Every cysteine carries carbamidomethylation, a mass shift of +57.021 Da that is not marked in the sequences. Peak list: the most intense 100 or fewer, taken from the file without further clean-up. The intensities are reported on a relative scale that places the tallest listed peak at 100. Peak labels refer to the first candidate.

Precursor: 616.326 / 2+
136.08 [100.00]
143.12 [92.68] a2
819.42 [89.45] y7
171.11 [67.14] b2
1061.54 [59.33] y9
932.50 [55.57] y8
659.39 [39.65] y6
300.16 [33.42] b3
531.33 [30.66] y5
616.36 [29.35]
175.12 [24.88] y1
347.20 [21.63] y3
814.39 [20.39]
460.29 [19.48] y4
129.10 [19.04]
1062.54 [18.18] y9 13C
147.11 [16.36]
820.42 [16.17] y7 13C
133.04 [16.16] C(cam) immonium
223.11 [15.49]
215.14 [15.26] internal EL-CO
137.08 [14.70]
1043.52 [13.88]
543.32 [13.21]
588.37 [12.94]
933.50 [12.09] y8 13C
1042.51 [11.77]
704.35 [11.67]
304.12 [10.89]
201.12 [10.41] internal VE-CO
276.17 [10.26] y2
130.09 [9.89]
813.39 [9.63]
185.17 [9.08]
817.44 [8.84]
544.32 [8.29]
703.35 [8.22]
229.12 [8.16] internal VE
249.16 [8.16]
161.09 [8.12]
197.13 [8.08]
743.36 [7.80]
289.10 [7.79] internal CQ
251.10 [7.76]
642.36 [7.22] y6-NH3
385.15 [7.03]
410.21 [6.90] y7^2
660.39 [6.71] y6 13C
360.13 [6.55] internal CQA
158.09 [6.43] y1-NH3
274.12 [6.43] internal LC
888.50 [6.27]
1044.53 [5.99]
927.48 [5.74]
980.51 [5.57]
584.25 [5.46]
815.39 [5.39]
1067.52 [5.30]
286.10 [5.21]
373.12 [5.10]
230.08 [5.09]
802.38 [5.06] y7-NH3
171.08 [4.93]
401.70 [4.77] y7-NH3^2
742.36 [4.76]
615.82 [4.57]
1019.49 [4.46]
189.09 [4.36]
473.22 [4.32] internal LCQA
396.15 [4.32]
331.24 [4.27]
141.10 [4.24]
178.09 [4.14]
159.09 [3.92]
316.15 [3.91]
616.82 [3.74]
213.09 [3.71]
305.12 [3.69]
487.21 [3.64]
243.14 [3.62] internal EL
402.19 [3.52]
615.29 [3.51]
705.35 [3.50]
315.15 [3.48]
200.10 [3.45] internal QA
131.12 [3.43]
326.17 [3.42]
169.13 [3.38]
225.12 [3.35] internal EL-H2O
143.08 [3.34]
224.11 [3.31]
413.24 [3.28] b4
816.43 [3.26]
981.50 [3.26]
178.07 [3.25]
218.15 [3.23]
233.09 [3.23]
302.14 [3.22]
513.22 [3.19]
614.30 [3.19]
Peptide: AVELCQALATR (very high, 99%)
PTMs: only the fixed ones | Molecular formula: C51H90N16O17S | Matched intensity: 56% | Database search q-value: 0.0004 | Organism: Bombyx mori | Order taken from the database: A1-V2

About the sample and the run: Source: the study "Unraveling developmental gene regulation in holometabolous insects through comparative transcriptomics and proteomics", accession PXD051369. Taxonomy: Bombyx mori. Experimental condition: material: whole animal; time: pupa, day 3 post-pupation; stage: pupa. The proteins were cleaved with trypsin. Instrument and fragmentation method: Orbitrap Exploris 480, HCD.